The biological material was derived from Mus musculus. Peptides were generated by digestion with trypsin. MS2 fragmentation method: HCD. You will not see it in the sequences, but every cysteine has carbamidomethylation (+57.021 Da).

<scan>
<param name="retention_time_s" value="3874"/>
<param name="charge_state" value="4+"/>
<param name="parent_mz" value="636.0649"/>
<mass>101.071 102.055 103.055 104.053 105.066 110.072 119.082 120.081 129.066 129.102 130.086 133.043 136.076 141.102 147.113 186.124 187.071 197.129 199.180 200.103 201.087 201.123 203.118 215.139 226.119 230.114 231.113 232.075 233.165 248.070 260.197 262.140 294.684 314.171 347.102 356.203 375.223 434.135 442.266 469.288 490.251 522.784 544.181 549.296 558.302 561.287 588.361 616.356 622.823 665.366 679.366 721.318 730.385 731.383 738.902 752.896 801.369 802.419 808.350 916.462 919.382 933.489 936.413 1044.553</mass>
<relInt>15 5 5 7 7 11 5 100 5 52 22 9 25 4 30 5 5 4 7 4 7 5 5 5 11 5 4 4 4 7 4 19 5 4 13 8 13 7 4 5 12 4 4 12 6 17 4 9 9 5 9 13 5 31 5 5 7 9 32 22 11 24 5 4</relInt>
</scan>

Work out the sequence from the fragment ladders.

Precursor (4+) at m/z 636.0649: neutral mass 2540.230 Da.

For the y series, read from the C-terminus and start from water plus a proton (19.018):
y1 147.113: +128.095 = K
y2 262.140: +115.027 = D
y3 375.223: +113.083 = L/I
y4 490.251: +115.028 = D
y5 561.287: +71.036 = A
y6 721.318: +160.031 = C(+57.02)
y7 808.350: +87.032 = S
y8 936.413: +128.063 = Q
From the end of the y ladder to the whole peptide (MH+): 1604.82 = a gap, left open

b ions read from the N-terminal end; the starting point is a proton (1.007):
b2 200.103: +199.096 = possibly A + Q (order not shown)
b3 356.203: +156.100 = R
b4 469.288: +113.085 = L/I
b5 616.356: +147.068 = F
b6 731.383: +115.027 = D
b7 802.419: +71.036 = A
b8 916.462: +114.043 = N
b9 1044.553: +128.091 = K

From b 1044.553, y 936.413 and the neutral mass: 561.28 = a gap, left open

From these steps alone: <gap 199.096>RLFDANK<gap 561.28>QSCADLDK. L is written for L/I.

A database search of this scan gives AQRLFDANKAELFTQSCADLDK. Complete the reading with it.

- AQ: calculated 199.096, observed 199.096
- AELFT: calculated 561.280, observed 561.28
The peptide's calculated mass is 2540.233 Da.

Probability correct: 99%
Explained peaks: 101.07 (imm. Q), 102.06 (imm. E), 120.08 (imm. F), 129.10 (y(1)-H2O), 130.09 (y(1)-NH3), 133.04 (imm. C(cam)), 147.11 (y(1)), 187.07 (int. DA), 200.10 (b(2)), 201.09 (int. AE), 230.11 (int. TQ), 232.08 (int. CA), 248.07 (int. SC), 262.14 (y(2)), 314.17 (int. AEL), 347.10 (int. CAD), 356.20 (b(3)), 375.22 (y(3)), 434.14 (int. SCAD), 442.27 (int. KAEL), 469.29 (b(4)), 490.25 (y(4)), 522.78 (b(9)²⁺), 549.30 (b(10)-H2O²⁺), 558.30 (b(10)²⁺), 561.29 (y(5)), 588.36 (a(5)), 616.36 (b(5)), 622.82 (b(11)²⁺), 679.37 (b(12)²⁺), 721.32 (y(6)), 731.38 (b(6)), 752.90 (b(13)²⁺), 802.42 (b(7)), 808.35 (y(7)), 916.46 (b(8)), 919.38 (y(8)-NH3), 936.41 (y(8)), 1044.55 (b(9))